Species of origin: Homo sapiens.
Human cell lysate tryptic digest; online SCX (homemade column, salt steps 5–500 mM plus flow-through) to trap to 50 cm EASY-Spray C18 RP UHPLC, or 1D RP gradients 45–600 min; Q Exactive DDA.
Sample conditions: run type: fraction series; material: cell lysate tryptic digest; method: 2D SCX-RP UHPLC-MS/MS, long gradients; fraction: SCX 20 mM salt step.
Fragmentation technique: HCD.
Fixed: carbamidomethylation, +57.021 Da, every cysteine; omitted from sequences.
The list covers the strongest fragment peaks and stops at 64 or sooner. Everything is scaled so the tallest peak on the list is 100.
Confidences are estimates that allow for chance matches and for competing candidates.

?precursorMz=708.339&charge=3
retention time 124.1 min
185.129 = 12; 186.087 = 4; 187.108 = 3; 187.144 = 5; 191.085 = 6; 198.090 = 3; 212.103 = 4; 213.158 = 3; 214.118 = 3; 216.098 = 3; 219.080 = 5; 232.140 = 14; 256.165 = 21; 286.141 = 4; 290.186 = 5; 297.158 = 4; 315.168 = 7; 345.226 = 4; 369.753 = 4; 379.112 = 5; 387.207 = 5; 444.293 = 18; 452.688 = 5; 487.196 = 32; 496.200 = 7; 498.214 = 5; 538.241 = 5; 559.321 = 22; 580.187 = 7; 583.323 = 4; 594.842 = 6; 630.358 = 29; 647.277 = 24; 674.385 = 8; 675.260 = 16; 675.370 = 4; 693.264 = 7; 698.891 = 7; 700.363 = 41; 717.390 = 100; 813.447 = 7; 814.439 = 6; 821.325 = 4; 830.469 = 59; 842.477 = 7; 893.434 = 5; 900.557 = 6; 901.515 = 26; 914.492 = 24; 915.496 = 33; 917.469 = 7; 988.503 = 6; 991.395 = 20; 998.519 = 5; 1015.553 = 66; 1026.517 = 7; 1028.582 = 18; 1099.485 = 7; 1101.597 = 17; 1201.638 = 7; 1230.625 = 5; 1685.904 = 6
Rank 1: M(ox)ACGGSIQTSVNALSADVLGR
Confidence: high
Not ruled out: -
Mods: oxidation on M1; Backbone bonds with an ion: 16 of 20; Protein's organism: Homo sapiens; Observed mass: 2121.995 Da; Stretches of unproven order: G4-S6, S10-V11, G20-R21
Interpreted peaks: y2 232.140 | y3 345.226 | y4 444.293 | y5 559.321 | y6 630.358 | y7 717.390 | y8 830.469 | y9 901.515 | y10 1015.553 | y12 1201.638 | y20^2 988.503 | b2 219.080 | b3 379.112 | b6 580.187 | b7 693.264 | b8 821.325 | y7-NH3 700.363 | y8-NH3 813.447 | y10-NH3 998.519 | b7-H2O 675.260 | b10-H2O 991.395 | a2 191.085 | internal AL 185.129 | internal NA 186.087 | internal SV 187.108 | internal VL 213.158 | internal VN 214.118 | internal ADV 286.141 | internal GGSI 315.168